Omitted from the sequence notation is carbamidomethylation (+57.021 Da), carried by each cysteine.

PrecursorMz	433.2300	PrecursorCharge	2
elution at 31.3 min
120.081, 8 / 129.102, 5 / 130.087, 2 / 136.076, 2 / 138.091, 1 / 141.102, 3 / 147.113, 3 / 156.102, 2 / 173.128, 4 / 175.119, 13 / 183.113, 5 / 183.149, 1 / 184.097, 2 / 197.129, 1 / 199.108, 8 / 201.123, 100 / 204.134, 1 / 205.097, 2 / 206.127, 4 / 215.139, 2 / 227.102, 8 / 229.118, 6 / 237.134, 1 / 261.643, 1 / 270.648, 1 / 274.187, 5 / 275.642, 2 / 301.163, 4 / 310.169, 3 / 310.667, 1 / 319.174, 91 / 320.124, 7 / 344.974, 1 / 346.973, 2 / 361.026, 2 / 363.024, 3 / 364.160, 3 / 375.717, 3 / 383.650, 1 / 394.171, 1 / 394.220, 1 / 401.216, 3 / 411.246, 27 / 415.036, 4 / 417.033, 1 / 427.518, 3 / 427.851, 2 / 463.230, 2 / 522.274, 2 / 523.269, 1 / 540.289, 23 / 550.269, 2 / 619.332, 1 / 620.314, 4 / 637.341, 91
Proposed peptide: DLPEHVR, 0.99
Modifications: none; Formula: C37H60N12O12; Theoretical neutral mass: 864.4454 Da; Precursor error: +0.1 ppm; Explained intensity: 82%; Backbone bonds with an ion: 6 of 6; Protein: C3/C5 convertase (LOC127363596, A0A8C4EH92); Position in protein: 536-542; Residues the ladder does not order: none
Assigned peaks:
120.081, 8 "?" / 129.102, 5 "?" / 130.087, 2 "?" / 136.076, 2 "?" / 138.091, 1 "?" / 141.102, 3 "?" / 147.113, 3 "?" / 156.102, 2 "?" / 173.128, 4 "?" / 175.119, 13 "y1" / 183.113, 5 "?" / 183.149, 1 "?" / 184.097, 2 "?" / 197.129, 1 "?" / 199.108, 8 "PE-28 internal" / 201.123, 100 "a2" / 204.134, 1 "?" / 205.097, 2 "?" / 206.127, 4 "?" / 215.139, 2 "?" / 227.102, 8 "PE internal" / 229.118, 6 "b2" / 237.134, 1 "HV internal" / 261.643, 1 "y4-18^2+" / 270.648, 1 "y4^2+" / 274.187, 5 "y2" / 275.642, 2 "?" / 301.163, 4 "?" / 310.169, 3 "y5-18^2+" / 310.667, 1 "?" / 319.174, 91 "y5^2+" / 320.124, 7 "?" / 344.974, 1 "?" / 346.973, 2 "?" / 361.026, 2 "?" / 363.024, 3 "?" / 364.160, 3 "PEH internal" / 375.717, 3 "y6^2+" / 383.650, 1 "?" / 394.171, 1 "?" / 394.220, 1 "y3-17" / 401.216, 3 "?" / 411.246, 27 "y3" / 415.036, 4 "?" / 417.033, 1 "?" / 427.518, 3 "?" / 427.851, 2 "?" / 463.230, 2 "PEHV internal" / 522.274, 2 "y4-18" / 523.269, 1 "?" / 540.289, 23 "y4" / 550.269, 2 "?" / 619.332, 1 "y5-18" / 620.314, 4 "y5-17" / 637.341, 91 "y5"

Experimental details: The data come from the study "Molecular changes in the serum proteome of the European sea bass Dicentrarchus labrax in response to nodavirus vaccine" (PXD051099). Sampled organism(s): Dicentrarchus labrax. Protein digestion was performed with trypsin. Recorded on Orbitrap Exploris 480.